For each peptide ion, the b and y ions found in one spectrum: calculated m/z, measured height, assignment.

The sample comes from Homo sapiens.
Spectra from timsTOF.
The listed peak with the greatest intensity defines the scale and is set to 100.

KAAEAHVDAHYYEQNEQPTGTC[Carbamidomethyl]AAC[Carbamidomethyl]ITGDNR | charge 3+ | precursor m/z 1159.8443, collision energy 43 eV
597.289|100 [b11^2]
928.914|86 [b16^2]
1193.570|74 [b11]
1120.504|65 [b20^2]
400.219|60 [b4]
893.448|57 [b9]
835.373|38 [y7]
675.342|21 [y6]

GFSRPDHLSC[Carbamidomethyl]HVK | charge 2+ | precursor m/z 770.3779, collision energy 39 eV
797.369|100 [b7]
660.310|81 [b6]
543.271|76 [y4]
448.230|61 [b4]
880.446|56 [y7]
383.240|54 [y3]
997.485|49 [b9]
910.453|35 [b8]
1092.526|12 [y9]

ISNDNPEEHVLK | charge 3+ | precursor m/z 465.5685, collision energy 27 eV
496.324|100 [y4]
641.307|70 [y11^2]
483.256|69 [y8^2]
625.367|69 [y5]
430.193|62 [b4]
359.265|57 [y3]
426.235|52 [y7^2]
965.505|50 [y8]
851.462|49 [y7]
754.409|37 [y6]
1080.532|18 [y9]

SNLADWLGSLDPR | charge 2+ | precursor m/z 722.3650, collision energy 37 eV
272.172|100 [y2]
943.500|73 [y8]
757.420|71 [y7]
800.394|66 [b7]
644.336|41 [y6]
1058.526|37 [y9]
501.230|14 [b5]

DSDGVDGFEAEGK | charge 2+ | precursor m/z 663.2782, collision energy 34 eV
852.373|100 [y8]
737.346|34 [y7]
680.325|33 [y6]
646.231|31 [b7]
1008.463|27 [y10]
333.177|27 [y3]
533.257|26 [y5]
793.300|24 [b8]
375.115|21 [b4]
474.183|19 [b5]
589.210|18 [b6]
404.214|17 [y4]
951.442|17 [y9]
318.093|17 [b3]
1123.490|15 [y11]

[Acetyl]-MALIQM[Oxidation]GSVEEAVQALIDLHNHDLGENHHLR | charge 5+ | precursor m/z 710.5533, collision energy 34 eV
796.395|100 [y13^2]
1066.541|99 [y18^2]
910.451|90 [y15^2]
966.993|88 [y16^2]
853.909|87 [y14^2]
975.512|82 [y8]
431.718|78 [y7^2]
739.853|78 [y12^2]
1090.539|78 [y9]
488.260|72 [y8^2]
545.773|64 [y9^2]
746.358|62 [b6]
1151.594|60 [y20^2]
1002.512|59 [y17^2]
805.406|55 [y6]
471.264|51 [b4]
862.428|50 [y7]
614.302|49 [y10^2]
425.262|43 [y3]
671.324|38 [y11^2]
1116.075|36 [y19^2]
676.364|32 [y5]
1341.641|30 [y11]
890.411|26 [b8]
562.321|18 [y4]
1591.784|12 [y13]
1478.700|7 [y12]
1227.598|6 [y10]

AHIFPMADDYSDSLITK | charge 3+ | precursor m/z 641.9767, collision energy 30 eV
322.187|100 [b3]
361.245|99 [y3]
463.745|94 [y8^2]
697.349|89 [b6]
248.160|83 [y2]
1227.574|75 [y11]
566.309|67 [b5]
676.388|67 [y6]
561.361|62 [y5]
883.413|62 [b8]
1041.510|62 [y9]
763.420|56 [y7]
384.697|55 [b7^2]
1156.537|55 [y10]
209.103|47 [b2]
768.386|41 [b7]
469.256|26 [b4]
926.483|14 [y8]
474.329|11 [y4]
998.440|10 [b9]

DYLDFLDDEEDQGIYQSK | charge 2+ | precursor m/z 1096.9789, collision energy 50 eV
654.277|100 [b5]
507.209|97 [b4]
767.361|87 [b6]
695.372|84 [y6]
525.267|60 [y4]
938.458|54 [y8]
1126.458|39 [b9]
392.182|37 [b3]
823.431|35 [y7]
362.203|34 [y3]
279.098|31 [b2]
638.351|29 [y5]
1426.597|27 [y12]
882.388|22 [b7]
1539.681|20 [y13]
234.145|20 [y2]
1311.570|17 [y11]
997.415|13 [b8]
1370.527|11 [b11]
1196.543|11 [y10]
1067.500|8 [y9]
1555.607|8 [b13]

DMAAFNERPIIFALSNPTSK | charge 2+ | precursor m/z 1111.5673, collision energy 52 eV
432.245|100 [y4]
935.404|53 [b8]
1032.457|34 [b9]
633.320|33 [y6]
964.510|17 [y9]

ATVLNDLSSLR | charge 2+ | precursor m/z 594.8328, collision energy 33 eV
804.421|100 [y7]
1016.573|74 [y9]
385.245|62 [b4]
575.351|58 [y5]
917.505|46 [y8]
462.267|39 [y4]
690.378|34 [y6]